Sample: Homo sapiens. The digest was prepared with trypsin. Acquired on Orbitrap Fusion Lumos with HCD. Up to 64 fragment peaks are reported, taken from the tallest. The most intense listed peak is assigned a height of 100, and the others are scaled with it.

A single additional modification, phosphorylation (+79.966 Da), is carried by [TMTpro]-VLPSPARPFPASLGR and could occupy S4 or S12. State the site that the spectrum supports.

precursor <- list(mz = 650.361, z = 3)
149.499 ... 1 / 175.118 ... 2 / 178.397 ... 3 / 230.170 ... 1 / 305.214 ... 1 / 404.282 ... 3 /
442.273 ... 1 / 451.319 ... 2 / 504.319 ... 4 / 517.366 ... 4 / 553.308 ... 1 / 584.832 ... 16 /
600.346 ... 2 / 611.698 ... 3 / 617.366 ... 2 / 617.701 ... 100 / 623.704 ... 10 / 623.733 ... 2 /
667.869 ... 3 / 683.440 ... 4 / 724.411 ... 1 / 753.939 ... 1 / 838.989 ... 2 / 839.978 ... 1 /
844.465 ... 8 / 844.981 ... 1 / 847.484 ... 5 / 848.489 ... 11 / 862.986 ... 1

It is S4, and not S12, that fits y11^2 at 584.832, y6 at 600.346 and y8 at 844.465. The site of modification is S4; the peptide is [TMTpro]-VLPS[Phospho]PARPFPASLGR.

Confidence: 0.99
Peak annotations: {"175.118": "y1", "305.214": "tag ion", "404.282": "b1", "504.319": "b7-H3PO4^2", "517.366": "b2", "553.308": "b7^2", "584.832": "y11^2", "600.346": "y6", "617.701": "precursor-H3PO4^3", "667.869": "y13-H3PO4^2", "683.440": "b4-H3PO4", "724.411": "y14-H3PO4^2", "753.939": "b12-H3PO4^2", "838.989": "b14-H3PO4^2", "844.465": "y8"}